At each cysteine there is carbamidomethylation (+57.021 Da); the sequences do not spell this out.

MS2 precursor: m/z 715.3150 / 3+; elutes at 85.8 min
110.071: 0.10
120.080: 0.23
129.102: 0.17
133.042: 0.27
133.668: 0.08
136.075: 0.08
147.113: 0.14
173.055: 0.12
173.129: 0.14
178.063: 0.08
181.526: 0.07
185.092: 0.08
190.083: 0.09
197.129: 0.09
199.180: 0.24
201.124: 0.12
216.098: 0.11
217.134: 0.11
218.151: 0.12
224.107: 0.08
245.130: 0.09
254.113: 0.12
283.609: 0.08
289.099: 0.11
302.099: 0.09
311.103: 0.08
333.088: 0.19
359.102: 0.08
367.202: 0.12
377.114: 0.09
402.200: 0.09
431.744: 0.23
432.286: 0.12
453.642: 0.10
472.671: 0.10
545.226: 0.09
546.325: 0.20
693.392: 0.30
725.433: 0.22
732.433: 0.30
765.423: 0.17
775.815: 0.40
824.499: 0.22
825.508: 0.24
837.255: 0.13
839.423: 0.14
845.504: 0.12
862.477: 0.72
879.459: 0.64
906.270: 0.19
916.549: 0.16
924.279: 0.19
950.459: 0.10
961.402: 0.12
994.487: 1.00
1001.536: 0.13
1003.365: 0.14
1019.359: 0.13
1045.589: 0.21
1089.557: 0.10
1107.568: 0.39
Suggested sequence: DGCSECQSLLDGEFNTLAK
Est. probability: 0.99
Could also be: none
PTMs: only the fixed ones | Molecular formula: C87H138N24O35S2 | Monoisotopic mass: 2142.9198 Da | Mass error: +1.6 ppm | Matched intensity: 46% | Organism: Toxoplasma gondii | Precursor neutral mass: 2142.923 Da | Stretches of unproven order: D1-G2, S4-Q7, G12-E13, T16-L17
Labelled peaks:
m/z 120.080: imm(F)
m/z 129.102: y1-H2O
m/z 133.042: imm(C(cam))
m/z 147.113: y1
m/z 173.055: b2
m/z 201.124: y2-NH3
m/z 218.151: y2
m/z 302.099: int. DGE
m/z 333.088: b3
m/z 359.102: int. CSE-H2O
m/z 377.114: int. CSE
m/z 432.286: y4
m/z 546.325: y5
m/z 693.392: y6
m/z 837.255: b7
m/z 879.459: y8
m/z 906.270: b8-H2O
m/z 924.279: b8
m/z 994.487: y9
m/z 1019.359: b9-H2O
m/z 1089.557: y10-H2O
m/z 1107.568: y10

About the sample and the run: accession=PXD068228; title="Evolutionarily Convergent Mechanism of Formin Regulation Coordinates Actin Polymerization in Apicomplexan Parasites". The sample was sourced from Toxoplasma gondii ME49. Sample details: strain: ME49; extract: in-gel tryptic digest. Proteolytic enzyme: trypsin. Acquisition instrument: Orbitrap Eclipse.